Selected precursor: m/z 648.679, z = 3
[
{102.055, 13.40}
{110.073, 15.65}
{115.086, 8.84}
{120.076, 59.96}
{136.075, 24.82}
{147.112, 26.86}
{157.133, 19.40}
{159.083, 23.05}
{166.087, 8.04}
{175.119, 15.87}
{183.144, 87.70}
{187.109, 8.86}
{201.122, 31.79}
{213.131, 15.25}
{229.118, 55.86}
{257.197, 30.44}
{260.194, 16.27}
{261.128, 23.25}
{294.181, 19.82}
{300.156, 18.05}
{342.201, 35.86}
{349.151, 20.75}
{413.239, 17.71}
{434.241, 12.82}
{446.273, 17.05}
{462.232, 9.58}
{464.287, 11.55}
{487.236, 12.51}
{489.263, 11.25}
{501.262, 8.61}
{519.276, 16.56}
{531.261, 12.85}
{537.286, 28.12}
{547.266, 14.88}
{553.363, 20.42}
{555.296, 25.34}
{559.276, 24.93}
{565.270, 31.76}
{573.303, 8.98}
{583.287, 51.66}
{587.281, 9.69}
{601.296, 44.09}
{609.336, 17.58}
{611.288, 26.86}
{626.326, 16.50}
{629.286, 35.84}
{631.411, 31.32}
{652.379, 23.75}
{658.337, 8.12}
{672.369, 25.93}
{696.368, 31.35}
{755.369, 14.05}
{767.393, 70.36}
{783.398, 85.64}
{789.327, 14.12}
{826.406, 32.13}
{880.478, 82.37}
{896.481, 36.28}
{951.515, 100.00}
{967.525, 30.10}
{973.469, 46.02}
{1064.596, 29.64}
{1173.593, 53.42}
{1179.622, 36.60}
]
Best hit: PIFSNIVSLFAEHNDLK (confidence 90%)
Modifications: none | Monoisotopic mass: 1943.0153 Da | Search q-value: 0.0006
Annotation:
1173.593  y10+
973.469  y8+
826.406  y7+
147.112  y1+
672.369  b6+
626.326  y5+
260.194  y2+
110.073  immonium H
755.369  y6+
102.055  immonium E
487.236  y8++
489.263  y4+

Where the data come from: Digestion enzyme: trypsin.